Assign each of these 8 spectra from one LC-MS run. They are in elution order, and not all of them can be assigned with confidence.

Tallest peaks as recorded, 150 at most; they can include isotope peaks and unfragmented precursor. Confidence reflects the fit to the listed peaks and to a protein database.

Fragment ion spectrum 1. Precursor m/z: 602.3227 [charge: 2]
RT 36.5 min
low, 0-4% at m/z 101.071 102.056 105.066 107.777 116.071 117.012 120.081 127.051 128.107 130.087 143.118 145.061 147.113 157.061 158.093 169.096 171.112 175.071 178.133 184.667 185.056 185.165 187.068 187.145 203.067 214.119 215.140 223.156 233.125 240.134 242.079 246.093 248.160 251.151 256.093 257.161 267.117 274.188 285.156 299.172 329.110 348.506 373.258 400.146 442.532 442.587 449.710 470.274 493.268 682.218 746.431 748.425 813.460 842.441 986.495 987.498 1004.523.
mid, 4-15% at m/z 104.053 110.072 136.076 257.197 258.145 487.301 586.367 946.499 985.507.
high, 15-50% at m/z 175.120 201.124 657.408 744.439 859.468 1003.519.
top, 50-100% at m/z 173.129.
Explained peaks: 175.120: y1 +R, 274.188: y2 +V, 373.258: y3 +V, 487.301: y4 +N, 586.367: y5 +V, 657.408: y6 +A, 744.439: y7 +S, 859.468: y8 +N[+0.9840], 946.499: y9 +S, 1003.519: y10 +G, 201.124: b2 +SL, 258.145: b3 +G, 158.093: y1-NH3, 257.161: y2-NH3, 470.274: y4-NH3, 842.441: y8-NH3, 985.507: y10-H2O, 986.495: y10-NH3, 240.134: b3-H2O, 173.129: a2, 127.051: internal GS-H2O, 143.118: internal LG-CO, 145.061: internal GS, 171.112: internal LG, 175.071: internal SN[+0.9840]-CO, 185.056: internal SN[+0.9840]-H2O, 203.067: internal SN[+0.9840], 214.119: internal VN, 285.156: internal AVN, 987.498: y10-NH3 iso1, 1004.523: y10 iso1
Best hit: SLGSN[+0.9840]SAVNVVR (prob. 99%)
Elemental formula: C49H86N16O19
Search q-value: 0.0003
Order taken from the database: S1-L2

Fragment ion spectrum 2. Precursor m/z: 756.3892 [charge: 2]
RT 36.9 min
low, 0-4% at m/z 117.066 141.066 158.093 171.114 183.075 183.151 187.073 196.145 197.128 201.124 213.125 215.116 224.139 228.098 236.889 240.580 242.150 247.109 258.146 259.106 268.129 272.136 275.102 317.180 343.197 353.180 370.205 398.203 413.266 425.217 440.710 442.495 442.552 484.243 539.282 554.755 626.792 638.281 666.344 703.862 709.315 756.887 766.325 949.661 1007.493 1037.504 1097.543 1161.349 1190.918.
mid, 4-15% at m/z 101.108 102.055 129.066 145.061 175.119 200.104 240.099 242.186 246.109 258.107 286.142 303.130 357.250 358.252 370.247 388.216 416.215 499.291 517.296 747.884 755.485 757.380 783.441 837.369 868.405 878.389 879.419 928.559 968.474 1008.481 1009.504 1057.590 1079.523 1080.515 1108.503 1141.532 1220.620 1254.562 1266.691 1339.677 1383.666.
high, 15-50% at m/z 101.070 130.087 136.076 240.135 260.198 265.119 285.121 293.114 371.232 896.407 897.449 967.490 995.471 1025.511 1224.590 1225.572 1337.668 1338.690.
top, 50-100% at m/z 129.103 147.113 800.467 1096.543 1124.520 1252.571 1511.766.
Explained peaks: nothing assigned
Best hit: unassigned

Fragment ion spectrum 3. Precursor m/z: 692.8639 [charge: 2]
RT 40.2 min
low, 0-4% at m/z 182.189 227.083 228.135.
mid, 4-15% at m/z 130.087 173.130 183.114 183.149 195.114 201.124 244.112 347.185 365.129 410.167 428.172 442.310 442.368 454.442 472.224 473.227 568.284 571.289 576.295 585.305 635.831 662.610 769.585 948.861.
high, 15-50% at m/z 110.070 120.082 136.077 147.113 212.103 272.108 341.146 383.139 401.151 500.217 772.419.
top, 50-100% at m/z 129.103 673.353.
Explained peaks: 147.113: y1 +K, 576.295: y5, 673.353: y6 +P, 772.419: y7 +V, 272.108: b2 +C[+39.9949]K, 401.151: b3 +E, 500.217: b4 +V, 129.103: y1-H2O, 130.087: y1-NH3, 383.139: b3-H2O, 244.112: a2, 472.224: a4, 212.103: internal PN, 341.146: internal PNE, 473.227: a4 iso1
Best hit: C[+39.9949]KEVIVPNESVK (prob. 75%)

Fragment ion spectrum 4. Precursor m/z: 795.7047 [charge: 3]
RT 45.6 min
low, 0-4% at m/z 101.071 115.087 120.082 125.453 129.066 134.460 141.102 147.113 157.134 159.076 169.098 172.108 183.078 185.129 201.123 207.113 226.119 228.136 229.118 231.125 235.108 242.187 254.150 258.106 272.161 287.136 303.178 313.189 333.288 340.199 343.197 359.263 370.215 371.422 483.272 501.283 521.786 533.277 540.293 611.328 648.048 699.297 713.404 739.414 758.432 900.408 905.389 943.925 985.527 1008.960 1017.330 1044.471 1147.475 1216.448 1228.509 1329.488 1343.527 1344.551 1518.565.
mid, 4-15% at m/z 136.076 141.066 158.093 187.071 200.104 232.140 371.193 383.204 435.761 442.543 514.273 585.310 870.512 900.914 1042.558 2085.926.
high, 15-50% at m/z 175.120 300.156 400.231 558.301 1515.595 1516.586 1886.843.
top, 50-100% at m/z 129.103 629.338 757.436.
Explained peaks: 175.120: y1 +R, 232.140: y2 +G, 303.178: y3 +A, 400.231: y4 +P, 501.283: y5 +T, 558.301: y6 +G, 629.338: y7 +A, 757.436: y8 +K, 870.512: y9 +I, 435.761: y9^2+, 985.527: y10 +D, 1042.558: y11 +G, 521.786: y11^2+, 900.408: y18^2+, 1886.843: y19 +S, 943.925: y19^2+, 2085.926: y21 +AQ, 187.071: b2 +AD, 300.156: b3 +I, 371.193: b4 +A, 1228.509: b12, 1343.527: b13 +D, 1515.595: b15 +GD, 158.093: y1-NH3, 383.204: y4-NH3, 483.272: y5-H2O, 540.293: y6-H2O, 611.328: y7-H2O, 739.414: y8-H2O, 370.215: y8-H2O^2+, 905.389: b18-H2O^2+, 159.076: a2, 272.161: a3, 343.197: a4, 129.066: internal AG, 141.102: internal PA-CO, 157.134: internal IA-CO, 169.098: internal PA, 172.108: internal AQ-CO, 185.129: internal IA, 200.104: internal AQ, 201.123: internal DI-CO, 207.113: internal SF-CO, 226.119: internal PAG, 229.118: internal DI, 235.108: internal SF, 242.187: internal IK, 287.136: internal AQS, 313.189: internal IAQ, 101.071: immonium Q, 120.082: immonium F, 1516.586: b15 iso1
Best hit: ADIAQSFATADDDGDIKAGTPAGR, carrying a sodium ion in place of a proton (+21.982 Da) at an undetermined site (prob. 90%)

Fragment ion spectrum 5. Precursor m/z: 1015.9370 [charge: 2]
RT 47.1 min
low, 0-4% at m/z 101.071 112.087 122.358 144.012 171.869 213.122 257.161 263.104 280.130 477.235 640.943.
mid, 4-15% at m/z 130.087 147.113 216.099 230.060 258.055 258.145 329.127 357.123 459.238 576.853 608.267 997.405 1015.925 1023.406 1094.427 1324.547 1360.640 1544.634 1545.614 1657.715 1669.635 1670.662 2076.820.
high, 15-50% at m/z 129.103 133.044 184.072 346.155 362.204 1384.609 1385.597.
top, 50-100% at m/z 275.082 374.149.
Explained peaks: 147.113: y1 +K, 362.204: y3 +SQ, 477.235: y4 +D, 608.267: y5 +M, 1384.609: y13, 1544.634: y14 +C[+57.0215], 1657.715: y15 +I, 275.082: b2 +C[+57.0215]N, 374.149: b3 +V, 1094.427: b10, 1324.547: b12 +TE, 1669.635: b15 +VMD, 129.103: y1-H2O, 130.087: y1-NH3, 257.161: y2-H2O, 258.145: y2-NH3, 258.055: b2-NH3, 357.123: b3-NH3, 133.044: a1, 346.155: a3, 216.099: internal SQ, 101.071: immonium Q
Best hit: C[+57.0215]NVIC[+57.0215]PGGVDTEVMDSQK + a sodium ion in place of a proton (+21.982 Da) (site open) (prob. 90%)

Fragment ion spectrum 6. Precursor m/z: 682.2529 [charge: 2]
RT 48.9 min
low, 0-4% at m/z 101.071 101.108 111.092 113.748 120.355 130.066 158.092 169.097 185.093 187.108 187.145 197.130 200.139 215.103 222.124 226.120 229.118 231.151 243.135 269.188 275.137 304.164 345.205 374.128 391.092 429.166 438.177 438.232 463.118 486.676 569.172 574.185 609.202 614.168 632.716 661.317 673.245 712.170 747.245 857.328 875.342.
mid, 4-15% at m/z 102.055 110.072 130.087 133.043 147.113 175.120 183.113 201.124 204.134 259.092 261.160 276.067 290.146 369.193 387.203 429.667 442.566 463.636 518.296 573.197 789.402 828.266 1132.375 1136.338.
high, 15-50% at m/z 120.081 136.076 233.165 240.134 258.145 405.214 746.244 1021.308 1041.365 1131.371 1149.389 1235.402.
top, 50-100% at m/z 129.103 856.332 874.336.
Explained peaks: 147.113: y1 +K, 204.134: y2 +G, 438.232: y4 +AY, 874.336: y7 +PWD[+37.9469], 1149.389: y9 +C[+57.0215]D, 632.716: y10^2+ +D, 215.103: b2 +VD, 129.103: y1-H2O, 130.087: y1-NH3, 573.197: y5-H2O, 574.185: y5-NH3, 856.332: y7-H2O, 429.166: y7-NH3^2+, 486.676: y8-NH3^2+, 187.108: a2, 673.245: parent-H2O^2+, 391.092: internal DC[+57.0215]D, 101.108: immonium K, 133.043: immonium C(cam), 136.076: immonium Y, 857.328: y7-H2O iso1, 875.342: y7 iso1
Best hit: VDC[+57.0215]DPWDAYGK and a calcium ion in place of two protons (+37.947 Da), position not fixed by the fragments (prob. 90%)

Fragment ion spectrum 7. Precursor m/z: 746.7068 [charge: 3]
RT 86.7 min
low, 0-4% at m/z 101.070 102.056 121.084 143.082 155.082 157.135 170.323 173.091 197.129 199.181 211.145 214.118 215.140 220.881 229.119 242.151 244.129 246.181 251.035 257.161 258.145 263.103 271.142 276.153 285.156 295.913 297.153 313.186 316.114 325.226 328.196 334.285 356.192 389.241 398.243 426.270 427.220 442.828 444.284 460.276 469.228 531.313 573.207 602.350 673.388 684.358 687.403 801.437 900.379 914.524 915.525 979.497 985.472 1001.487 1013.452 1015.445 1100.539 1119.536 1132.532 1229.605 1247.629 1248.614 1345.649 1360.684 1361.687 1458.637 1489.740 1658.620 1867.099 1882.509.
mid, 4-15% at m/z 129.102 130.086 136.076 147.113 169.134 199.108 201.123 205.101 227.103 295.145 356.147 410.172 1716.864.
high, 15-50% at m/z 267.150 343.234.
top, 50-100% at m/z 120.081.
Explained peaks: 147.113: y1 +K, 246.181: y2 +V, 343.234: y3 +P, 444.284: y4 +T, 687.403: y7 +TAA, 1001.487: y9 +E[+21.9819]Y, 1247.629: y11 +FV, 1489.740: y13 +EI, 295.145: b2 +FF, 410.172: b3 +D, 129.102: y1-H2O, 130.086: y1-NH3, 325.226: y3-H2O, 426.270: y4-H2O, 267.150: a2, 143.082: internal AA, 155.082: internal TA-H2O, 169.134: internal PV-CO, 173.091: internal TA, 197.129: internal PV, 199.108: internal TP, 201.123: internal DL-CO, 211.145: internal LP, 227.103: internal PE, 229.119: internal DL, 244.129: internal TAA, 263.103: internal FD, 356.147: internal PEE, 469.228: internal LPEE, 102.056: immonium E, 120.081: immonium F, 136.076: immonium Y, 121.084: immonium F iso1
Best hit: FFDLPEEIFVEYTAATPVK, carrying a sodium ion in place of a proton (+21.982 Da) at an undetermined site (prob. 90%)

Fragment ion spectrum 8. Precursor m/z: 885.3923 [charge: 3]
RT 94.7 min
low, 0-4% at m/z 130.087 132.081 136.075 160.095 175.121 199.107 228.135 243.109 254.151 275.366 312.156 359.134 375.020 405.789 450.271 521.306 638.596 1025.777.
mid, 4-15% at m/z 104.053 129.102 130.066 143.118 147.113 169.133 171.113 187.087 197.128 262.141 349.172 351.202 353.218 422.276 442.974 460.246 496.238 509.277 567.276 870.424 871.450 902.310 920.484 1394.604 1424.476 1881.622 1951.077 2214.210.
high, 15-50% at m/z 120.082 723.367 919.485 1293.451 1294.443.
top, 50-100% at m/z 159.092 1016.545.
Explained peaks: 147.113: y1 +K, 262.141: y2 +D, 349.172: y3 +S, 496.238: y4 +F, 567.276: y5 +A, 723.367: y7 +GV, 919.485: y9 +PV, 460.246: y9^2+, 1016.545: y10 +P, 359.134: b3 +DGW, 902.310: b8, 1293.451: b11 +EFD, 1424.476: b12 +M, 129.102: y1-H2O, 130.087: y1-NH3, 143.118: internal VA-CO, 169.133: internal PV-CO, 171.113: internal VA, 197.128: internal PV, 199.107: internal TP, 228.135: internal GVA, 254.151: internal PVG, 351.202: internal PPVG, 353.218: internal PVGV, 450.271: internal PPVGV, 521.306: internal PPVGVA, 104.053: immonium M, 120.082: immonium F, 159.092: immonium W, 160.095: immonium W iso1, 920.484: y9 iso1, 1294.443: b11 iso1
Best hit: DGWAGMFDEFDMLTPPVGVAFSDK and a sodium ion in place of a proton (+21.982 Da), position not fixed by the fragments (prob. 90%)

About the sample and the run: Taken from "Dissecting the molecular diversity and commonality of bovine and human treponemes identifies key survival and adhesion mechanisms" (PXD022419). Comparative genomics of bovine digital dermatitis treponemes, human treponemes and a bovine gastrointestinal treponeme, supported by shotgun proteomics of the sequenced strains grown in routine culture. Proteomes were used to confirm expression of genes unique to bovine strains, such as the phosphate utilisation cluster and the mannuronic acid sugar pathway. Experimental condition: material: cell pellet. The proteins were cleaved with trypsin. The mass spectrometer was Q Exactive.